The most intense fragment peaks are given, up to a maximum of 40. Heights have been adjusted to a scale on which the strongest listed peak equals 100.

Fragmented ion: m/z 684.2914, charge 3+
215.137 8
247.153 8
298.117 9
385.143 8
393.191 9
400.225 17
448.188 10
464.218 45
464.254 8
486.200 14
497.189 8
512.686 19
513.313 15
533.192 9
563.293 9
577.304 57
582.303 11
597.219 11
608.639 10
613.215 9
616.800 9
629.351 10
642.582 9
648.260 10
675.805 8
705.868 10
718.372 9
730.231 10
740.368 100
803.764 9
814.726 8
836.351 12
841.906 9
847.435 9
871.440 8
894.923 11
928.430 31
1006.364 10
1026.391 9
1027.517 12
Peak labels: 393.191 [y3] | 400.225 [y4-CH4SO] | 464.218 [y4] | 513.313 [y5-CH4SO] | 577.304 [y5] | 648.260 [b6] | 740.368 [y6] | 928.430 [y8] | 1006.364 [b9-H2O] | 1027.517 [y9]
Plausible peptides:
1) ANFEGEC[+57.0215]SEVGMYLAM[+15.9949]AR (fairly high, 90%)
Mods: carbamidomethylation on C7 and oxidation on M16
Monoisotopic mass: 2049.8594 Da
Precursor error: -3.4 ppm
Cleavages seen: 7 of 17
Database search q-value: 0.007
Observed mass: 2049.852 Da

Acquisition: Enzyme: trypsin.